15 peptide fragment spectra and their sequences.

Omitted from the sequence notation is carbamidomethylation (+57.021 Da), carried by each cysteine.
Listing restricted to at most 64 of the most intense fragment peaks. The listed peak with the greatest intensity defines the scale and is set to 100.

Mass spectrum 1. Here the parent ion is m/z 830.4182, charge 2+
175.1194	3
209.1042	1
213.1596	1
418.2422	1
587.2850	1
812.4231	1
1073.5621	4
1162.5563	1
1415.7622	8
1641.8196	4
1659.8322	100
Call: [Acetyl]-SDSVRPGVSVSESGVR (0.90)
Ion assignments: y1 +R 175.1194; y4 +SGV 418.2422; y11 1073.5621; y14 +SVR 1415.7622; b5 587.2850; prec 1659.8322

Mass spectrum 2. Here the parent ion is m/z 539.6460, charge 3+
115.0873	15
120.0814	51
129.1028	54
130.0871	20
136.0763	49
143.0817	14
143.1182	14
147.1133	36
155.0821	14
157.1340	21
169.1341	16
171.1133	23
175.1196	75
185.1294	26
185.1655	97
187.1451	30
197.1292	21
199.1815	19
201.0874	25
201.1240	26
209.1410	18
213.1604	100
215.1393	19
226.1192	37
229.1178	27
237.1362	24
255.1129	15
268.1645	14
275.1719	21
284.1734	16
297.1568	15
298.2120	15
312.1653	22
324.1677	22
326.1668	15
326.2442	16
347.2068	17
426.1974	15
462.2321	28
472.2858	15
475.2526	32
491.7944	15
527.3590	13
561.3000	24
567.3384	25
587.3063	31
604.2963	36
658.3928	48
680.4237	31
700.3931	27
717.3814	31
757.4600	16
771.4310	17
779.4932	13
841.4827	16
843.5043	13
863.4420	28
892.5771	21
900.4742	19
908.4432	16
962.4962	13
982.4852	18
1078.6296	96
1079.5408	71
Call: VLVLIPTQEDAYKK (0.90)
Ion assignments: y1 +K 147.1133; y8 982.4852; y9 +P 1079.5408; b2 +VL 213.1604; y1-H2O 129.1028; y1-NH3 130.0871; y7-H2O 863.4420; a2 185.1655; LVL internal 326.2442; Y immonium 136.0763

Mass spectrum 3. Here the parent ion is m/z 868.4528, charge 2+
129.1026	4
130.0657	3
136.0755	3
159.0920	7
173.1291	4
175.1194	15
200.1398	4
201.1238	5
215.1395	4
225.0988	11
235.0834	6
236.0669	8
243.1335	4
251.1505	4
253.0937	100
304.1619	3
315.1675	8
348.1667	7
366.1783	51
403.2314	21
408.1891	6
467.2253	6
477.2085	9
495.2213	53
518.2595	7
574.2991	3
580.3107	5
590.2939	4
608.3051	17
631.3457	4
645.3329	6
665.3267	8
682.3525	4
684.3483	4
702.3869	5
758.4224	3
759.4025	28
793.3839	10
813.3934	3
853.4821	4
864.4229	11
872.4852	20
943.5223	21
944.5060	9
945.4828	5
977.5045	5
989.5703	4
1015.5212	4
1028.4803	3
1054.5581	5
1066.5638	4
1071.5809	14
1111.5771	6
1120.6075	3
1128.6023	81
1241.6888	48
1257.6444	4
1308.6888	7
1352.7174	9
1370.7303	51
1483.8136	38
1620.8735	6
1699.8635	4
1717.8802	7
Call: DHLELGQALGAIDVER (0.99)
Ion assignments: y1 +R 175.1194; y2 +E 304.1619; y3 +V 403.2314; y4 +D 518.2595; y5 +I 631.3457; y7 +GA 759.4025; y8 +L 872.4852; y9 +A 943.5223; y10 +Q 1071.5809; y11 +G 1128.6023; y12 +L 1241.6888; y13 +E 1370.7303; y14 +L 1483.8136; y15 +H 1620.8735; b2 +DH 253.0937; b3 +L 366.1783; b4 +E 495.2213; b5 +L 608.3051; b6 +G 665.3267; b7 +Q 793.3839; b8 +A 864.4229; b9 +L 977.5045; y10-NH3 1054.5581; y11-NH3 1111.5771; y13-H2O 1352.7174; b2-H2O 235.0834; b3-H2O 348.1667; b4-H2O 477.2085; b5-H2O 590.2939; a2 225.0988; a4 467.2253; a5 580.3107; LE-CO internal 215.1395; LE internal 243.1335; HL internal 251.1505

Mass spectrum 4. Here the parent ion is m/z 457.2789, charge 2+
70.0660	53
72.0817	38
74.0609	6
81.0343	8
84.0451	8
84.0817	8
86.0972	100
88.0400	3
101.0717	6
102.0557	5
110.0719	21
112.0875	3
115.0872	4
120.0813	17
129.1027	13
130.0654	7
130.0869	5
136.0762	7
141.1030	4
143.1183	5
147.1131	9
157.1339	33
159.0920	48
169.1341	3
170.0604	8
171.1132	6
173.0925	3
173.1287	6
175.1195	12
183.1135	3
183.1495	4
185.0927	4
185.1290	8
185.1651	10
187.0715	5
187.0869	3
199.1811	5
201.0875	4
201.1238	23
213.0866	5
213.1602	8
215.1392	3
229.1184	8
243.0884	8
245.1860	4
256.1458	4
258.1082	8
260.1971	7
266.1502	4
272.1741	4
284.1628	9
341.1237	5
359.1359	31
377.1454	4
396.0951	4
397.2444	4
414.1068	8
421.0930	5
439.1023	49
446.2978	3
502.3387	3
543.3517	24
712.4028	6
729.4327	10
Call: ALWPSVLK (0.98)
Ion assignments: y1 +K 147.1131; y2 +L 260.1971; y4 +SV 446.2978; y5 +P 543.3517; y6 +W 729.4327; b2 +AL 185.1290; y1-H2O 129.1027; y1-NH3 130.0869; y4-NH3^2 215.1392; y6-NH3 712.4028; a2 157.1339; PS internal 185.0927; VL-CO internal 185.1651; VL internal 213.1602; PSV-H2O internal 266.1502; PSV internal 284.1628; PSVL internal 397.2444; P immonium 70.0660; V immonium 72.0817; K-NH3 immonium 84.0817; L/I immonium 86.0972; W immonium 159.0920

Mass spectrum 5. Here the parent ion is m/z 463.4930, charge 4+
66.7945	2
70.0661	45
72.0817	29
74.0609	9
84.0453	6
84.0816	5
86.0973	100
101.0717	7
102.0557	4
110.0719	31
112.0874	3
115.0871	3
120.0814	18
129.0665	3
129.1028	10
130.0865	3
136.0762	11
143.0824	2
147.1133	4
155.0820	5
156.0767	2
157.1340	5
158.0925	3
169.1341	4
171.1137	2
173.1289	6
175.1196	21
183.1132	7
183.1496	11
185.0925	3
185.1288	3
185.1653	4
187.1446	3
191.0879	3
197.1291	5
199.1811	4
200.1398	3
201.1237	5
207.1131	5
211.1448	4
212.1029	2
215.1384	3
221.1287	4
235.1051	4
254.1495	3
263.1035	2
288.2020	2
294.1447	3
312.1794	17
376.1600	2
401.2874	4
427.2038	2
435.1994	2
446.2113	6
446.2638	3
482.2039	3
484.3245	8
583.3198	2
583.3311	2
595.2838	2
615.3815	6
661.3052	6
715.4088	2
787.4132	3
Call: TAHGDLLIGADGFHSAIR (0.90)
Ion assignments: y1 +R 175.1196; y2 +I 288.2020; y4 +SA 446.2638; y5 +H 583.3311; y7 +GF 787.4132; b5 482.2039; b6 +L 595.2838; y1-NH3 158.0925; b2-H2O 155.0820; a1 74.0609; GA-CO internal 101.0717; GA internal 129.0665; AI-CO internal 157.1340; IG internal 171.1137; AI internal 185.1288; L/I immonium 86.0973; H immonium 110.0719; R-NH3 immonium 112.0874; F immonium 120.0814

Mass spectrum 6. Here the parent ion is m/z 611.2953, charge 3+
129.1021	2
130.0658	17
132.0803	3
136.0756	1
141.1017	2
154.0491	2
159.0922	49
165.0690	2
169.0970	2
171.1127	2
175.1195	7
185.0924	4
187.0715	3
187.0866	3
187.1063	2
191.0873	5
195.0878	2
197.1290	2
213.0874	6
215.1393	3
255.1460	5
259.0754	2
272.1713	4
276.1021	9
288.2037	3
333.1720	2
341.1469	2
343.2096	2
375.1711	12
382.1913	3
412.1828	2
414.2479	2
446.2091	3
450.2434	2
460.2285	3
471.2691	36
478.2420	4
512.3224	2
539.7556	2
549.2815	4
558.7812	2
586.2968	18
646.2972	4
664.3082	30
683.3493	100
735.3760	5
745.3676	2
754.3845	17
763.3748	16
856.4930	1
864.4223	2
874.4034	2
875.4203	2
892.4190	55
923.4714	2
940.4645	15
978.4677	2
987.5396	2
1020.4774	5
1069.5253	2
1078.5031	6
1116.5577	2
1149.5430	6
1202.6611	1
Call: HGPSVADVEWAPDGAAPR (0.99)
Ion assignments: y1 +R 175.1195; y2 +P 272.1713; y3 +A 343.2096; y4 +A 414.2479; y5 +G 471.2691; y6 +D 586.2968; y7 +P 683.3493; y8 +A 754.3845; y9 +W 940.4645; b2 +HG 195.0878; b5 +PSV 478.2420; b6 +A 549.2815; b7 +D 664.3082; b8 +V 763.3748; b8^2 382.1913; b9 +E 892.4190; b10 +W 1078.5031; b10^2 539.7556; b11 +A 1149.5430; y2-NH3 255.1460; y7-H2O^2 333.1720; b5-H2O 460.2285; b7-H2O 646.2972; b8-H2O 745.3676; b9-H2O 874.4034; a8 735.3760; a9 864.4223; AP-CO internal 141.1017; AP internal 169.0970; VA internal 171.1127; PS internal 185.0924; AD internal 187.0715; SV internal 187.1063; PD internal 213.0874; APDG internal 341.1469; PDGAA internal 412.1828; W immonium 159.0922

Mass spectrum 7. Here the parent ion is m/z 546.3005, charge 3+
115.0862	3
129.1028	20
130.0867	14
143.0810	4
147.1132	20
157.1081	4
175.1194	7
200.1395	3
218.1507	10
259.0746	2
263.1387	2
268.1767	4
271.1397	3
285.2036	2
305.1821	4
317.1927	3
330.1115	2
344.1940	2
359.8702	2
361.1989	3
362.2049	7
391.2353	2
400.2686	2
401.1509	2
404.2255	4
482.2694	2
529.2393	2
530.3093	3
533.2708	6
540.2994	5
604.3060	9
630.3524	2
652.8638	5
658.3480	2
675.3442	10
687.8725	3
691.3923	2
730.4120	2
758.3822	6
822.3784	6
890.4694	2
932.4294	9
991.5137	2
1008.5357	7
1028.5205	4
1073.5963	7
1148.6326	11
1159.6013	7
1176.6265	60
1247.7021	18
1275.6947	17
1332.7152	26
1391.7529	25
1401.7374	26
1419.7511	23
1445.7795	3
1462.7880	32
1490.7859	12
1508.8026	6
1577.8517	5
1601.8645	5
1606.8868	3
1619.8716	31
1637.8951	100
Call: RISRPHSSSPAVGSAK (0.90)
Ion assignments: y1 +K 147.1132; y2 +A 218.1507; y3 +S 305.1821; y4 +G 362.2049; b9 1008.5357; b11 +PA 1176.6265; b12 +V 1275.6947; b13 +G 1332.7152; b14 +S 1419.7511; b15 +A 1490.7859; y1-H2O 129.1028; y1-NH3 130.0867; y2-H2O 200.1395; y4-H2O 344.1940; y15-H2O 1462.7880; b6-NH3 730.4120; b9-NH3 991.5137; b11-NH3 1159.6013; b13-NH3^2 658.3480; b14-H2O 1401.7374; a11 1148.6326; a12 1247.7021; a14 1391.7529; prec-H2O^3 540.2994

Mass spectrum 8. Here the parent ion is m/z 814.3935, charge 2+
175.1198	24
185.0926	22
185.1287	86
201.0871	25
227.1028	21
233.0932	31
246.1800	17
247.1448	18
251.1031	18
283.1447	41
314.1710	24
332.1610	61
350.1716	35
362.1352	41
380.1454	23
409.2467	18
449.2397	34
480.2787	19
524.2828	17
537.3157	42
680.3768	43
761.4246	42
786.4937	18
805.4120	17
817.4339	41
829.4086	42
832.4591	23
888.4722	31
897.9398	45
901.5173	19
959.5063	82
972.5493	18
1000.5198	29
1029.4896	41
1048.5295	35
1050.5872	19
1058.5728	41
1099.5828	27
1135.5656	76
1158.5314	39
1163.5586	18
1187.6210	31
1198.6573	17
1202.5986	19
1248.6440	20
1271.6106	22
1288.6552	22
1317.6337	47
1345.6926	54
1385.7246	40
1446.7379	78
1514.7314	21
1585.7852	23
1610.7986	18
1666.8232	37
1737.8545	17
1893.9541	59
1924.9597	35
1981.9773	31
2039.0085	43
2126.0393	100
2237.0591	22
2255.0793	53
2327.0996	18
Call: YSELSTDAPLADAFK (0.90)
Ion assignments: y7 761.4246; y8 +A 832.4591; y10 +TD 1048.5295; y11 +S 1135.5656; y12 +L 1248.6440; b2 +YS 251.1031; b3 +E 380.1454; b2-H2O 233.0932; b3-H2O 362.1352

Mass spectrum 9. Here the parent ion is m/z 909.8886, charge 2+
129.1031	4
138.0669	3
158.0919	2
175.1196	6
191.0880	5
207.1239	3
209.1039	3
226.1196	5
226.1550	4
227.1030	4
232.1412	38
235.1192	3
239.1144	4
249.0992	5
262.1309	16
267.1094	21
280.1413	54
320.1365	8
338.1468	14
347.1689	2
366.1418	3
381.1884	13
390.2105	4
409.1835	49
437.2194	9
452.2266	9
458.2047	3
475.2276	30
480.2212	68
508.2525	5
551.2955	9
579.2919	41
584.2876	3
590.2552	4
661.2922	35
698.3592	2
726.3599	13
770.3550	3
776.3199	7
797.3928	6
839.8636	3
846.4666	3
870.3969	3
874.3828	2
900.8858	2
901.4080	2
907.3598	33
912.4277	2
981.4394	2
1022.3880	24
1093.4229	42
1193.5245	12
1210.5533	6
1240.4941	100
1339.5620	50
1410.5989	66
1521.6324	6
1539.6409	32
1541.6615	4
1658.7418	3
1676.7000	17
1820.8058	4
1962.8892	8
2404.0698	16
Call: AAHEAVFADMDADQDGR (0.99)
Ion assignments: y1 +R 175.1196; y2 +G 232.1412; y3 +D 347.1689; y4 +Q 475.2276; y5 +D 590.2552; y6 +A 661.2922; y7 +D 776.3199; y8 +M 907.3598; y9 +D 1022.3880; y10 +A 1093.4229; y11 +F 1240.4941; y12 +V 1339.5620; y13 +A 1410.5989; y14 +E 1539.6409; y15 +H 1676.7000; b3 +AAH 280.1413; b4 +E 409.1835; b5 +A 480.2212; b6 +V 579.2919; b7 +F 726.3599; b8 +A 797.3928; b9 +D 912.4277; y1-NH3 158.0919; y4-NH3 458.2047; y14-H2O 1521.6324; b3-H2O 262.1309; a4 381.1884; a5 452.2266; a6 551.2955; a7 698.3592; prec-H2O^2 900.8858; AH internal 209.1039; HE-CO internal 239.1144; HE-H2O internal 249.0992; HE internal 267.1094; AHE-H2O internal 320.1365; AHE internal 338.1468

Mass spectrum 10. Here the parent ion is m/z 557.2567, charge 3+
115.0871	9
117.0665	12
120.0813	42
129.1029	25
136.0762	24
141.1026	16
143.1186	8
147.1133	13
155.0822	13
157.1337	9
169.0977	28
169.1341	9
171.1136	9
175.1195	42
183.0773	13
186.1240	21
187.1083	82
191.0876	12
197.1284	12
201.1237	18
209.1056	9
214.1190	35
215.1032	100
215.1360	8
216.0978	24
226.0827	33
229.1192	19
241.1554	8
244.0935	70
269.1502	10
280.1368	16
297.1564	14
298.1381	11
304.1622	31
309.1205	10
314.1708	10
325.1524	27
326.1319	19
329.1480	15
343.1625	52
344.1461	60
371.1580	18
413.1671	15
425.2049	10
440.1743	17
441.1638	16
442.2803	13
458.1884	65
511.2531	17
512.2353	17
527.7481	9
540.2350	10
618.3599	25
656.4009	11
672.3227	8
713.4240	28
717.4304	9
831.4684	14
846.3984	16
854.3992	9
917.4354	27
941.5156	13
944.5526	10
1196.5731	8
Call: [Gln->pyro-Glu]-QAGSFAAHAAENLDER (0.99)
Ion assignments: y1 +R 175.1195; y2 +E 304.1622; y7 846.3984; y8 +A 917.4354; y9^2 +H 527.7481; y11 +AA 1196.5731; y12^2 +F 672.3227; b2 +[Gln->pyro-Glu]-QA 183.0773; b4-H2O 309.1205; a2 155.0822; F immonium 120.0813

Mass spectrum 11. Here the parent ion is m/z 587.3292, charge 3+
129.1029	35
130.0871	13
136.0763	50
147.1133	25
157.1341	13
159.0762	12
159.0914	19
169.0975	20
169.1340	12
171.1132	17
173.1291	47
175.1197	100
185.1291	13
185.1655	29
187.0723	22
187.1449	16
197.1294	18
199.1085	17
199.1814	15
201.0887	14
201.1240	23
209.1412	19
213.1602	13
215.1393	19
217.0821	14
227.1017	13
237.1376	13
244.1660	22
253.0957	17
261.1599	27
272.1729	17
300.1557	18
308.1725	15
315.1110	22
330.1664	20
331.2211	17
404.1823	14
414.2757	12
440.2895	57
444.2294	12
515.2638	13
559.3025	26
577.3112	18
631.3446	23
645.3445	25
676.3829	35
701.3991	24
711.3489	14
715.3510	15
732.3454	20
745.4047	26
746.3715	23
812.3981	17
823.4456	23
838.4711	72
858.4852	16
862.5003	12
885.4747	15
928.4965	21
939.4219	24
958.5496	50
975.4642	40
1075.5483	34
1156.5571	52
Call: HGIPATVFVPETAPPVK (0.90)
Ion assignments: y1 +K 147.1133; y4 +PPV 440.2895; y8 838.4711; b3 +HGI 308.1725; b6 +PAT 577.3112; b7 +V 676.3829; b8 +F 823.4456; y1-H2O 129.1029; y1-NH3 130.0871; b6-H2O 559.3025

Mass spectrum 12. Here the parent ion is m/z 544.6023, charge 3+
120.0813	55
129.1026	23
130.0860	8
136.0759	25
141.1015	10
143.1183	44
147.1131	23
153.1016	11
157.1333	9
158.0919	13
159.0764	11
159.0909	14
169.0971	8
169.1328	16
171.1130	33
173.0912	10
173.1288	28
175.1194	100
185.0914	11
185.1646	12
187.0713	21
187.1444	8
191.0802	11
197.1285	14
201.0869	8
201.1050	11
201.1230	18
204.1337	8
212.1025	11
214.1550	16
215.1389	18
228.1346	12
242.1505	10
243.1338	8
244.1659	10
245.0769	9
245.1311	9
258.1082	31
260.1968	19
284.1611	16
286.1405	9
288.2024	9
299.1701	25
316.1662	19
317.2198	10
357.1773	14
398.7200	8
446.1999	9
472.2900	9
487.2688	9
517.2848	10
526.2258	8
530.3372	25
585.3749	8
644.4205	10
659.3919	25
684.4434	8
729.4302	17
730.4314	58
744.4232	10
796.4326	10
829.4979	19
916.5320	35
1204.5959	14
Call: VTPMMFEHELIER (0.90)
Ion assignments: y1 +R 175.1194; y6 796.4326; y6^2 398.7200; b2 +VT 201.1230; y1-NH3 158.0919; a2 173.1288; F immonium 120.0813

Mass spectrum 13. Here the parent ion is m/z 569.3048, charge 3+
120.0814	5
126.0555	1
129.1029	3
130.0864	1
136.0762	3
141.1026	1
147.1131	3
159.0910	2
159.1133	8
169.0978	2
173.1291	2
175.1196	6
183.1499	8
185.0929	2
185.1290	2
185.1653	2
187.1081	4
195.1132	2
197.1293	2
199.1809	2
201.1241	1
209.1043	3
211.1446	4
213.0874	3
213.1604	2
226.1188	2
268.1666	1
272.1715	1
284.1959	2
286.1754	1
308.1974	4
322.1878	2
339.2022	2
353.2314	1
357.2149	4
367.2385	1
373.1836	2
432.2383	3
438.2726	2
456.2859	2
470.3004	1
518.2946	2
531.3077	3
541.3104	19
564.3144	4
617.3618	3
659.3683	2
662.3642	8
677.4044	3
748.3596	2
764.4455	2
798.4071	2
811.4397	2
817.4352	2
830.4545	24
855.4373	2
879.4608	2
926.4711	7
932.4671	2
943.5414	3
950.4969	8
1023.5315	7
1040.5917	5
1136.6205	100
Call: AHLIELPDGTQVWAR (0.90)
Ion assignments: y1 +R 175.1196; y3 +WA 432.2383; y4 +V 531.3077; y5 +Q 659.3683; y7 +GT 817.4352; y8 +D 932.4671; b2 +AH 209.1043; b3 +L 322.1878; b5 +IE 564.3144; b6 +L 677.4044; b6^2 339.2022; W immonium 159.0910

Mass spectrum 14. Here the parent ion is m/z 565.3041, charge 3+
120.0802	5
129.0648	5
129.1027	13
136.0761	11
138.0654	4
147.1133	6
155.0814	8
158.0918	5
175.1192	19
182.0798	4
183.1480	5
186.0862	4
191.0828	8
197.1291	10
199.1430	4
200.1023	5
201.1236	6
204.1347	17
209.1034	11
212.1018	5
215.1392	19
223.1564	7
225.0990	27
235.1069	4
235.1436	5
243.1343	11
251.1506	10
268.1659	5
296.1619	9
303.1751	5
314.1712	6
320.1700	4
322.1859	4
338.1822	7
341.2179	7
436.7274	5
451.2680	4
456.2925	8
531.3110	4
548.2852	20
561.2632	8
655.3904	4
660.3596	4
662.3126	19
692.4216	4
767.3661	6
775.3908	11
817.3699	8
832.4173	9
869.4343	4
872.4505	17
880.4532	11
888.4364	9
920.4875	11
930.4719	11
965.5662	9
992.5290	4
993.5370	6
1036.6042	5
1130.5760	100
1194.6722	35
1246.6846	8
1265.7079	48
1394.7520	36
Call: ADIEAGTAPGRPAGAALR (0.90)
Ion assignments: y1 +R 175.1192; y7 655.3904; y10 +PGR 965.5662; y11 +A 1036.6042; y13 +GT 1194.6722; y14 +A 1265.7079; y15 +E 1394.7520; y1-NH3 158.0918; AGA internal 200.1023; IEA-H2O internal 296.1619; IEA internal 314.1712

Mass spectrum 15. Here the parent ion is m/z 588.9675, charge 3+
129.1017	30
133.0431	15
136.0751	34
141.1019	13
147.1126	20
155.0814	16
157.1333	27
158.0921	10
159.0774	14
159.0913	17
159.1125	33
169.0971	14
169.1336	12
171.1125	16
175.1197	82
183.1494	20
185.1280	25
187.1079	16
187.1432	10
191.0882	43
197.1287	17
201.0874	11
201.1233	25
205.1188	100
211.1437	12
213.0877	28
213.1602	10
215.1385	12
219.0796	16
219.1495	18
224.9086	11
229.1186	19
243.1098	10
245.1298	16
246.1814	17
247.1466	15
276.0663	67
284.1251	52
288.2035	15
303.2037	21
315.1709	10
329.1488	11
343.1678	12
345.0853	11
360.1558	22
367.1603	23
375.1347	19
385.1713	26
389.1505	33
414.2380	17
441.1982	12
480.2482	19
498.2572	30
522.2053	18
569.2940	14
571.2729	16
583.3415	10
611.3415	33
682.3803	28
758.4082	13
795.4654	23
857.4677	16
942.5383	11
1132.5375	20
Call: IAPGETLIFVCDLMSV (0.90)
Ion assignments: y2 +SV 205.1188; b2 +IA 185.1280; b6 569.2940; b7 +L 682.3803; b8 +I 795.4654; b9 +F 942.5383; y2-H2O 187.1079; a2 157.1333; C(cam) immonium 133.0431

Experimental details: The sample was taken from Streptomyces rimosus subsp. rimosus. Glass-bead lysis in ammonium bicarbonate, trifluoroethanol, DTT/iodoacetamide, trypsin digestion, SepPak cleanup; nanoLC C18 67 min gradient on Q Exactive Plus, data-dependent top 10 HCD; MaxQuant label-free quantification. Digested with trypsin. Multiply charged fragments may be listed at their singly charged m/z, since the data were charge-deconvoluted.